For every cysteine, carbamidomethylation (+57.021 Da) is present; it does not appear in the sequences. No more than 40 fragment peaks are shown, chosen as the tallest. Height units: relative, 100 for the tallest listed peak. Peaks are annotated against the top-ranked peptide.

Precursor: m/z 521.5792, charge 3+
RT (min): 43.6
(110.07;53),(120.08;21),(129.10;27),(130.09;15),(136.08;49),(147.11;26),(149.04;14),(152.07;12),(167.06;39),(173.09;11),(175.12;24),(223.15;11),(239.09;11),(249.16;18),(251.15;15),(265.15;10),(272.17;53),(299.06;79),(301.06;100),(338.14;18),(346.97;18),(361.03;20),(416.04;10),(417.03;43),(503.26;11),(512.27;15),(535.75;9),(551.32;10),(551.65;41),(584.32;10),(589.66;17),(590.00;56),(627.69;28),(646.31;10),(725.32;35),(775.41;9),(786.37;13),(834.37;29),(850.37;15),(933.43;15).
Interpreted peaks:
  175.12 y1 +R
  272.17 y2 +P
  646.31 y6
  850.37 y8 +GM(+15.99)
  725.32 y13^2
  249.16 a2
  338.14 internal-EAH
  110.07 imm. H
  136.08 imm. Y
Potential peptides:
* IYEAHVGM(+15.99)SSAEPR, good
Modifications: oxidation on M8 | Chemical formula: C66H103N19O23S | Monoisotopic mass: 1561.7195 Da | Mass error: -2.4 ppm | Explained intensity: 27% | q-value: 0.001 | Precursor neutral mass: 1561.716 Da

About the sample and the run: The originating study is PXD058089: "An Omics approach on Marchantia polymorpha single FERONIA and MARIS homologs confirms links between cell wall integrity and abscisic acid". Taxonomy: Marchantia polymorpha. Sample conditions: run type: fraction series; material: thallus with rhizoids; pooled conditions: Tak-1, Tak-2, Mpfer-1, Mpmri-1; extract: strong cation exchange fractionation; fraction: SCX fraction 8. Digest: trypsin. Setup: Q Exactive Plus, HCD.